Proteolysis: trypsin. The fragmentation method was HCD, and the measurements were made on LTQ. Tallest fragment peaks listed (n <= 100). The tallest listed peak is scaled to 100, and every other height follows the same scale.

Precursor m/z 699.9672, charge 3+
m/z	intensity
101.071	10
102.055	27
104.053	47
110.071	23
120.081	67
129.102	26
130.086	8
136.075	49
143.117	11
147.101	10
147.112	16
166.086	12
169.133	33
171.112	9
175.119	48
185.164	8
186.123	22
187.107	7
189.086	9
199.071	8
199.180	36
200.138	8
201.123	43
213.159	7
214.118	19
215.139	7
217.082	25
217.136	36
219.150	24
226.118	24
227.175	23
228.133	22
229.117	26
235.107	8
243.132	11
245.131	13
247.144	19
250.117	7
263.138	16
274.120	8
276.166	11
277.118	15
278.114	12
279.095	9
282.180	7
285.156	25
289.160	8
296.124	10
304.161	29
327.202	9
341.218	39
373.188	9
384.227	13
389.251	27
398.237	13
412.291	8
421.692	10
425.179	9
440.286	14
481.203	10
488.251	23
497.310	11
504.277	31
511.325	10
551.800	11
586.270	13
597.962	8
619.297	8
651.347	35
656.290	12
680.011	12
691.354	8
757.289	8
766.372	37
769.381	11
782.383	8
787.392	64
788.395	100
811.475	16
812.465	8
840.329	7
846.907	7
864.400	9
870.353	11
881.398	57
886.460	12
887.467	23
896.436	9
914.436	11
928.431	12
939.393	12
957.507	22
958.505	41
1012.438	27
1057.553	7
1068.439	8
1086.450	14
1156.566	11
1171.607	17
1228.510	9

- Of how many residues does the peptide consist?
  Peptide length = 18 residues.

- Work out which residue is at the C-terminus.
  R, that is, arginine.

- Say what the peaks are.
  175.12 is y1 +R, 276.17 is y2 +T, 389.25 is y3 +L, 504.28 is y4 +D, 651.35 is y5 +F, 766.37 is y6 +D, 881.40 is y7 +D, 1012.44 is y8 +M, 1228.51 is y10 +SE, 229.12 is b2 +VE, 757.29 is b7, 1086.45 is b10 +LSE, 186.12 is y3-H2O 2+, 939.39 is b9-H2O, 1068.44 is b10-H2O, 201.12 is a2, 102.06 is imm E, 104.05 is imm M, 110.07 is imm H, 120.08 is imm F

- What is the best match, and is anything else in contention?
  #1 VEGSHC(cam)SLSEMDDFDLTR, 99%
Probable second peptide in the scan: LINVAVPGTIDER/2 at m/z 698.89, with 227.18 is b2, 304.16 is y2, 341.22 is b3, 440.29 is b4, 511.33 is b5, 787.39 is y7, 886.46 is y8